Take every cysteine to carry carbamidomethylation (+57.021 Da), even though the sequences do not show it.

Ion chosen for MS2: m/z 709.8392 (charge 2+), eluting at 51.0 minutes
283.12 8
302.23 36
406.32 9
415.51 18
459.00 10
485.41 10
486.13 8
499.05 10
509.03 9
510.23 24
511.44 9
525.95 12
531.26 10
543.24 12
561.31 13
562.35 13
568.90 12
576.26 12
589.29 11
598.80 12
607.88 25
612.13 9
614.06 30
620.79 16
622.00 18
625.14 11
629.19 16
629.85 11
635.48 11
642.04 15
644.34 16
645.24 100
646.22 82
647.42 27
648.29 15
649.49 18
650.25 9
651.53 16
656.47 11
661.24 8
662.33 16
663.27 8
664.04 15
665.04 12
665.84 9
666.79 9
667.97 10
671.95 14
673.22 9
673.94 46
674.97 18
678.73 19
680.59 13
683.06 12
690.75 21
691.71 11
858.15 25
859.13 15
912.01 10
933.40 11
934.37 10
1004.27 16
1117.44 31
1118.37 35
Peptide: SDKETPFQALPDA
Confidence: 99%
Modifications: none
Precursor error: -6.1 ppm
Bonds covered: 5 of 12
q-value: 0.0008
Protein's organism: Pseudomonas putida
Precursor neutral mass: 1417.664 Da
Order taken from the database: S1-T5, P6-F7, P11-A13
Identified fragments: y3 at 302.23, y5 at 486.13, y6 at 614.06, y8 at 858.15, b5 at 561.31, b8 at 933.40, b9 at 1004.27, b10 at 1117.44, b5-H2O at 543.24, y8 M+1 at 859.13

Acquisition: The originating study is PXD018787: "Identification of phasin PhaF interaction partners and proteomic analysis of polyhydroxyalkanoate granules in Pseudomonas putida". The analysed material came from Pseudomonas putida KT2440. The sample: strain: KT2440; material: PHA granules; medium: M63 nitrogen-limited minimal medium with 15 mM sodium octanoate; time: 24 hours; extract: glycerol gradient granule isolation. Protein digestion was performed with trypsin. Peptides were fragmented with CID and the spectra were recorded on LTQ Orbitrap Velos. The fragment scans are low resolution (about ±0.5 m/z).